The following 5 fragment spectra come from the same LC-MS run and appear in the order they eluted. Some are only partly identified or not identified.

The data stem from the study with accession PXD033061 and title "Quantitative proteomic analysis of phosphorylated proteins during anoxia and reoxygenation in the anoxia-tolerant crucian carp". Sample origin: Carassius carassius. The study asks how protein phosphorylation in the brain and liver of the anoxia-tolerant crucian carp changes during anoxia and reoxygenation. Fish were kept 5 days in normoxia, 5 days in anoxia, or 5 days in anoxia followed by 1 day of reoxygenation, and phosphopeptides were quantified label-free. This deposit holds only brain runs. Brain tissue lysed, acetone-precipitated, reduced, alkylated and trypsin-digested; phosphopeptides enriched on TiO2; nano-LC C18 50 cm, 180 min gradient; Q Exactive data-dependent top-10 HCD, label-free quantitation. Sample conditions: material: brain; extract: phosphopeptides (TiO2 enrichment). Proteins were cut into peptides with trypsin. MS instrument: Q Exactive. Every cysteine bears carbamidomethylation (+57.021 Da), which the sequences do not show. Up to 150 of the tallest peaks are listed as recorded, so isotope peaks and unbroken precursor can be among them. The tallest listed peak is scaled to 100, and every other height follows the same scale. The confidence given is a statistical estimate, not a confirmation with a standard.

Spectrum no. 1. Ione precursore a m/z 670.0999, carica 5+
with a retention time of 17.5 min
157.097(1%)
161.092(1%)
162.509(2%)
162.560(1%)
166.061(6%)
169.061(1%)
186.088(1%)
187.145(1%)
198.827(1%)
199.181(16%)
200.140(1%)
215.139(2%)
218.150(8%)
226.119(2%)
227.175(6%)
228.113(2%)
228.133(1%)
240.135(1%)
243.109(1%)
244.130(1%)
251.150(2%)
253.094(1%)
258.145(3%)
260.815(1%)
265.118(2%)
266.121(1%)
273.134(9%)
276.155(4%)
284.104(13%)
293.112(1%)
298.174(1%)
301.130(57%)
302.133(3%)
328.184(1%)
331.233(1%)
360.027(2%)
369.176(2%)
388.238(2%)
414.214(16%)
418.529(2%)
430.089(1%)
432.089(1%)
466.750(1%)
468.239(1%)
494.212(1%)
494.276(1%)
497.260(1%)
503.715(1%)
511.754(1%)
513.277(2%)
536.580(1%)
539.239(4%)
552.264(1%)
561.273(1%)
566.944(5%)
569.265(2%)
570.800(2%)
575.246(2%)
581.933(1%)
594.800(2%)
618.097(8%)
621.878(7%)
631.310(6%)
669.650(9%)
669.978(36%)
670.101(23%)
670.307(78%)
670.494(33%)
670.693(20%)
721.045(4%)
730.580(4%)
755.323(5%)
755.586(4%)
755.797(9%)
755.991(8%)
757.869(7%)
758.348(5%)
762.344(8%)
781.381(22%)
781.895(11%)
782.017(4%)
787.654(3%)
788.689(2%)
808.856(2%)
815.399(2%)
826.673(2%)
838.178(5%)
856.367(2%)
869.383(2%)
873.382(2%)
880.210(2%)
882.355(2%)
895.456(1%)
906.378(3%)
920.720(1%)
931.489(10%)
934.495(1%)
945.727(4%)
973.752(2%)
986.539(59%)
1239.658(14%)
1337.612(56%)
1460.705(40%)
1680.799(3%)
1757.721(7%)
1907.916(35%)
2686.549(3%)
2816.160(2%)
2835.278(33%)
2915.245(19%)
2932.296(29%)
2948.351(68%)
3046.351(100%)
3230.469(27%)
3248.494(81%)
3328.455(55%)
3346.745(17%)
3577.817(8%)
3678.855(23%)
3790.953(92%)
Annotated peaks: y2 = 218.15, y3 = 331.23, y9 = 986.54, y11^2+ = 594.80, y14 = 1460.71, y15^2+ = 781.38, y16^3+ = 566.94, y28 = 3046.35, b2 = 301.13, b3 = 414.21, b4 = 513.28, b8^2+ = 511.75, b9^2+ = 569.27, b21^3+ = 787.65, y2-18 = 200.14, y16-18 = 1680.80, y26-18 = 2816.16, y27-98 = 2835.28, y27-18 = 2915.25, y28-98 = 2948.35, a2 = 273.13, p^5+ = 670.10, int LVD = 328.18, b2 13C = 302.13, p^5+ 13C = 670.31
Possible identities:
1. YHLVDKEHDS[+79.9663]AEGSHTSGQSN[+0.9840]GRDQQALAK: fairly confident
PTMs: phosphorylation on S10 and deamidation on N21
Formula: C134H209N44O55P
Calculated mass: 3345.4648 Da
Error: -0.5 ppm
Backbone bonds with an ion: 12 of 29
Observed mass: 3345.463 Da

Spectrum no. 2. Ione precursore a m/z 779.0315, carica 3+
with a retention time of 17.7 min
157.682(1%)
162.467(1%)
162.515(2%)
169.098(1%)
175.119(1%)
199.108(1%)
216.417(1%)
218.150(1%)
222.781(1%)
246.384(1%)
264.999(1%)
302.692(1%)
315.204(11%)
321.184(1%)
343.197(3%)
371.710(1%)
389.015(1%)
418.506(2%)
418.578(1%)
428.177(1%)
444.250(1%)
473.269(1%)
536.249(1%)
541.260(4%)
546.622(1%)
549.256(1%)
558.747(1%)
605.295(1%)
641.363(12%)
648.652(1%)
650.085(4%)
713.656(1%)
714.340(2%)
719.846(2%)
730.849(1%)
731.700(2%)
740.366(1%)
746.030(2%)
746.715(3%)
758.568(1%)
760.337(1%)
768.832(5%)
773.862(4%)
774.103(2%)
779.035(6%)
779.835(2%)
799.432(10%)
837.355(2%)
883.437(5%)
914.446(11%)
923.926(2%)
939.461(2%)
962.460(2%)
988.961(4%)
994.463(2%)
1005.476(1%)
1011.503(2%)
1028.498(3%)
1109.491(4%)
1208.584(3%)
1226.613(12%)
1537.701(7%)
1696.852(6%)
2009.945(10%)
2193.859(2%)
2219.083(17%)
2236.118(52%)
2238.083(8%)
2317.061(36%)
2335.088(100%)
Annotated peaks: y2 = 218.15, y3 = 315.20, y5 = 473.27, y7 = 641.36, y7^2+ = 321.18, y8^2+ = 371.71, y9 = 799.43, y10 = 914.45, y11 = 1028.50, y13 = 1226.61, b7 = 837.36, b10 = 1109.49, b14^2+ = 768.83, y13-18 = 1208.58, y13-17^2+ = 605.30, b10-98 = 1011.50, b14-98^2+ = 719.85, p^3+ = 779.04, p = 2335.09, int PTNN[+0.9840] = 428.18
Possible identities:
1. VDES[+79.9663]PTKKGSPTNN[+0.9840]GTPAGTPAK: fairly confident
PTMs: phosphorylation on S4 and deamidation on N14
Formula: C94H156N27O40P
Calculated mass: 2334.0741 Da
Error: -0.6 ppm
Backbone bonds with an ion: 10 of 22
Observed mass: 2334.073 Da

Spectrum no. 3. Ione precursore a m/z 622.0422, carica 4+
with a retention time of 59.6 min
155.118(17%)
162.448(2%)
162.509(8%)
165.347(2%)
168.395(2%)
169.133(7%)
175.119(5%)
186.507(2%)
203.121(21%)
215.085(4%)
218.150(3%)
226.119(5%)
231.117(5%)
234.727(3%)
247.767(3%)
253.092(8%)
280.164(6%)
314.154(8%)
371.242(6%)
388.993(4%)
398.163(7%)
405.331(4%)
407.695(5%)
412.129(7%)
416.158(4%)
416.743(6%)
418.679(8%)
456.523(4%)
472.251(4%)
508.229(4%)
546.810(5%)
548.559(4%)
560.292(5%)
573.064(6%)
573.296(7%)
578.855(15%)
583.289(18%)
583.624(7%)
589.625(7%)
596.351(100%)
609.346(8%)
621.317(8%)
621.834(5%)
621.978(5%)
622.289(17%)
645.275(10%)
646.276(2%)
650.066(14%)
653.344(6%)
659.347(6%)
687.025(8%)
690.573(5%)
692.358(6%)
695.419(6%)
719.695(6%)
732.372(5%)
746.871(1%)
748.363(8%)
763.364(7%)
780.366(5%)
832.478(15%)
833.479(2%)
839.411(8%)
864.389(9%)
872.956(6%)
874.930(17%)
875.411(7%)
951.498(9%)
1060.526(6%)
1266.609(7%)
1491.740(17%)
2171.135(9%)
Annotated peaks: y1 = 175.12, y3 = 371.24, y5 = 596.35, y6 = 695.42, y7 = 832.48, y7^2+ = 416.74, y10^2+ = 578.86, b2 = 231.12, b3 = 412.13, y11-18^2+ = 653.34, b3-98 = 314.15, a2 = 203.12, y7 13C = 833.48
Possible identities:
1. VMT[+79.9663]PVTS[+79.9663]GKTS[+79.9663]PVKHVPQPVR: doubtful
2. VMT[+79.9663]PVT[+79.9663]SGKTS[+79.9663]PVKHVPQPVR: doubtful
3. VMT[+79.9663]PVTSGKT[+79.9663]S[+79.9663]PVKHVPQPVR: doubtful
4. VMT[+79.9663]PVT[+79.9663]S[+79.9663]GKTSPVKHVPQPVR: doubtful
Same sequence; the site is what is uncertain.
Observed mass: 2484.140 Da

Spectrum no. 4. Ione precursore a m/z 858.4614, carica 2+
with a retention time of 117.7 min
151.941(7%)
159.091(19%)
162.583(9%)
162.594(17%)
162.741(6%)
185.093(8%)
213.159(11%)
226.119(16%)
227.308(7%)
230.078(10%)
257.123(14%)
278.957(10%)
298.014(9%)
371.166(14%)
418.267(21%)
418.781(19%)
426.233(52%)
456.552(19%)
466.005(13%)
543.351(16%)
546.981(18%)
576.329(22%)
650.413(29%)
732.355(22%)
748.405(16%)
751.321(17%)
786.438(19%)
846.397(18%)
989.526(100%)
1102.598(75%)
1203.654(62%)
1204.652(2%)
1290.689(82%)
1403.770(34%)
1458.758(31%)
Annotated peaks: y4 = 418.27, y6 = 576.33, y10 = 989.53, y11 = 1102.60, y12 = 1203.65, y13 = 1290.69, y14 = 1403.77, b2 = 185.09, b4 = 426.23, y8-17 = 786.44, int PQ = 226.12, y12 13C = 1204.65
Possible identities:
1. SPQLSTLADQVSASLAK: confident
PTMs: none
Formula: C73H126N20O27
Calculated mass: 1714.9101 Da
Error: -1.1 ppm
Backbone bonds with an ion: 8 of 16
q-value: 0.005
Observed mass: 1714.908 Da

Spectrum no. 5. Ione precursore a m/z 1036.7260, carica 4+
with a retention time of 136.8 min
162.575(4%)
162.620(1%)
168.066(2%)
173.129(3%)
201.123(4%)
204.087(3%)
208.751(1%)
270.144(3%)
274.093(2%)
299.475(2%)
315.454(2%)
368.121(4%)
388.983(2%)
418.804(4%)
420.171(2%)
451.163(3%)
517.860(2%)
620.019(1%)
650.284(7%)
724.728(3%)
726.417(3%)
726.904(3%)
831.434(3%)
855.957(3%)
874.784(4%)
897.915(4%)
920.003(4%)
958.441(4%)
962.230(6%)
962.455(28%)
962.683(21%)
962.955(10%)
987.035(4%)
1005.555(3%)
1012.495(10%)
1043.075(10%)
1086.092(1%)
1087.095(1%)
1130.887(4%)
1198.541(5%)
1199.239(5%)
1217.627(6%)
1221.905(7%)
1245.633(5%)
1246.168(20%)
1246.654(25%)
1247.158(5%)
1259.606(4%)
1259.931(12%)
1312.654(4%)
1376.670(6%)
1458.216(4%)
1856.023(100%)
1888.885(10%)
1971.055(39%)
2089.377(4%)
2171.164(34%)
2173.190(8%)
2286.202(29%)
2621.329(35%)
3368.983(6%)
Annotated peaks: y13^2+ = 726.42, y17 = 1856.02, y18 = 1971.06, y20 = 2171.16, y20^2+ = 1086.09, y21 = 2286.20, y23^2+ = 1245.63, y24 = 2621.33, y31^3+ = 1130.89, b2 = 201.12, b3 = 368.12, y17-17^2+ = 920.00, b3-98 = 270.14, a2 = 173.13, int MGFD = 451.16
Possible identities:
1. SLS[+79.9663]PSSNSSDSTYEMGFDSLDGPLHNLRPSMSGLHLVK picked at isotope +1: leaning
2. SLS[+79.9663]PSSN[+0.9840]SSDSTYEMGFDSLDGPLHNLRPSMSGLHLVK: doubtful
3. SLS[+79.9663]PSSNSSDSTYEMGFDSLDGPLHN[+0.9840]LRPSMSGLHLVK: doubtful
The extra dalton could be deamidation or an isotope peak.
Observed mass: 4142.875 Da (M+1 peak)